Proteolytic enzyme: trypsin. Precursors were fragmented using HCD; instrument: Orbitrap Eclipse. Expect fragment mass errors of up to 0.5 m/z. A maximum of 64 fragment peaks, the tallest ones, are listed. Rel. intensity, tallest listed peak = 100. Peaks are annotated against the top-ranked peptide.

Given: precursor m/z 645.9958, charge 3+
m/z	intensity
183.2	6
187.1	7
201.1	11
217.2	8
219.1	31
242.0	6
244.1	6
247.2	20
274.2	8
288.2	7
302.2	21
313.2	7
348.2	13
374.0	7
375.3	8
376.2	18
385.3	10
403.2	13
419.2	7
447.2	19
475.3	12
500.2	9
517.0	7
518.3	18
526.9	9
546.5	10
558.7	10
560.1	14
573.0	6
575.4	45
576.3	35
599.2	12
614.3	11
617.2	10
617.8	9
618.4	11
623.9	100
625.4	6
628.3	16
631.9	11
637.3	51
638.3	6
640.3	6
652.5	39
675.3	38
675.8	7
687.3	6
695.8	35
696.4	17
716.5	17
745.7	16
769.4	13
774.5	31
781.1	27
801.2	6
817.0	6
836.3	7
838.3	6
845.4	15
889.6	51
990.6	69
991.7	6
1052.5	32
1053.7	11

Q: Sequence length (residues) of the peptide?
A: Length: 18 residues.

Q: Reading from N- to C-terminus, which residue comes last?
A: It is arginine (R).

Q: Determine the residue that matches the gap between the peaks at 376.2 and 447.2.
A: Observed difference: 71.0. Matching residue: alanine (A). Residue mass: 71.0.

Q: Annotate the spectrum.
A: 288.2 [y2], 769.4 [y6], 385.3 [y6^2+], 575.4 [y10^2+], 623.9 [y11^2+], 652.5 [y12^2+], 695.8 [y13^2+], 745.7 [y14^2+], 781.1 [y15^2+], 845.4 [y16^2+], 247.2 [b2], 376.2 [b3], 447.2 [b4], 631.9 [b13-18^2+], 219.1 [a2], 348.2 [a3], 419.2 [a4], 526.9 [y9^2+ or b11^2+], 1052.5 [y9 or b11]

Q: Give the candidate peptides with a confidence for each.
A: VFEAVSGPPPADLC[Carbamidomethyl]HALR (99%)

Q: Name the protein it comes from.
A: Elongation factor 1-beta (Eef1b, O70251), residues 37 to 54.